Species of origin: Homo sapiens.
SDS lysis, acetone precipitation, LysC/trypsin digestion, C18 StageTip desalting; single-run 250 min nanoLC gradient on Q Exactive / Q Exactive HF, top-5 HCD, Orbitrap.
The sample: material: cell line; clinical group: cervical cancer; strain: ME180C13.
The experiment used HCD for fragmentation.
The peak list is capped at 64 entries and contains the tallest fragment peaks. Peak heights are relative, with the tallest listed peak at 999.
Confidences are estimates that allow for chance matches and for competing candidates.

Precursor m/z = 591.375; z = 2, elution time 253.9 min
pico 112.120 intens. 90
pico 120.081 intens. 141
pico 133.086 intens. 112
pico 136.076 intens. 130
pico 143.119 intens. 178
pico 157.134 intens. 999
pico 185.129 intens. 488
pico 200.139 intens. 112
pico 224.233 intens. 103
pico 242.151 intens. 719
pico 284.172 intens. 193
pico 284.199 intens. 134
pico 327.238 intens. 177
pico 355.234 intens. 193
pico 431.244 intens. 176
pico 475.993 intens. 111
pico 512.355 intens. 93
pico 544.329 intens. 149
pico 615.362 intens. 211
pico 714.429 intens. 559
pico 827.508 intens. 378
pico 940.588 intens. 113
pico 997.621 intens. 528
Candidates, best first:
1. AIGLLVAIFHK	0.99
Molecular formula: C58H96N14O12
Monoisotopic mass: 1180.7332 Da
Precursor neutral mass: 1180.735 Da
Residues the ladder does not order: A1-I2, H10-K11
Assignments:
pico 112.120 intens. 90 [none]
pico 120.081 intens. 141 [imm. F]
pico 133.086 intens. 112 [none]
pico 136.076 intens. 130 [none]
pico 143.119 intens. 178 [none]
pico 157.134 intens. 999 [a2]
pico 185.129 intens. 488 [b2]
pico 200.139 intens. 112 [none]
pico 224.233 intens. 103 [none]
pico 242.151 intens. 719 [b3]
pico 284.172 intens. 193 [y2]
pico 284.199 intens. 134 [internal-IGL]
pico 327.238 intens. 177 [a4]
pico 355.234 intens. 193 [b4]
pico 431.244 intens. 176 [y3]
pico 475.993 intens. 111 [none]
pico 512.355 intens. 93 [none]
pico 544.329 intens. 149 [y4]
pico 615.362 intens. 211 [y5]
pico 714.429 intens. 559 [y6]
pico 827.508 intens. 378 [y7]
pico 940.588 intens. 113 [y8]
pico 997.621 intens. 528 [y9]